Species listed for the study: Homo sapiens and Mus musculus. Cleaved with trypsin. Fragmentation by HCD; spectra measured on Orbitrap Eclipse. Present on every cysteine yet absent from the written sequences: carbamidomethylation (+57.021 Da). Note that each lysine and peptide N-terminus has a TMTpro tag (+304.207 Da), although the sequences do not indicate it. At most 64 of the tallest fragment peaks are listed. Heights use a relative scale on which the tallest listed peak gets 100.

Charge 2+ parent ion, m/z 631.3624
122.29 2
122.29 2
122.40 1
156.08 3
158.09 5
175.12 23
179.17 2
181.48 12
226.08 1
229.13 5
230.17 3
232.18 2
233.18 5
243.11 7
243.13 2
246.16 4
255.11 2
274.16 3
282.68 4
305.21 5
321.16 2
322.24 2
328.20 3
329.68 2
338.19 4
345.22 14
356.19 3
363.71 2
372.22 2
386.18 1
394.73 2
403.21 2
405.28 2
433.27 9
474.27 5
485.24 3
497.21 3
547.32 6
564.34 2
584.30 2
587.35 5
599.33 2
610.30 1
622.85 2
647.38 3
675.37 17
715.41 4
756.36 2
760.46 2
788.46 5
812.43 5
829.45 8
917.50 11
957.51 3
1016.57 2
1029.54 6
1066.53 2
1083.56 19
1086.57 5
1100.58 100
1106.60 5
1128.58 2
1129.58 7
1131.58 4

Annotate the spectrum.
175.12 is y1 +R | 246.16 is y2 +A | 345.22 is y3 +V | 474.27 is y4 +E | 587.35 is y5 +I | 715.41 is y6 +Q | 829.45 is y7 +N | 433.27 is b1 +Q | 547.32 is b2 +N | 675.37 is b3 +Q | 788.46 is b4 +I | 917.50 is b5 +E | 1016.57 is b6 +V | 158.09 is y1-NH3 | 229.13 is y2-NH3 | 328.20 is y3-NH3 | 812.43 is y7-NH3 | 405.28 is a1 | 647.38 is a3 | 760.46 is a4 | 622.85 is precursor-NH3(2+) | 356.19 is NQI internal | 485.24 is NQIE internal | 305.21 is intact tag

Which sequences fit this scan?
  QNQIEVAR | firm

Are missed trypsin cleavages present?
There are none.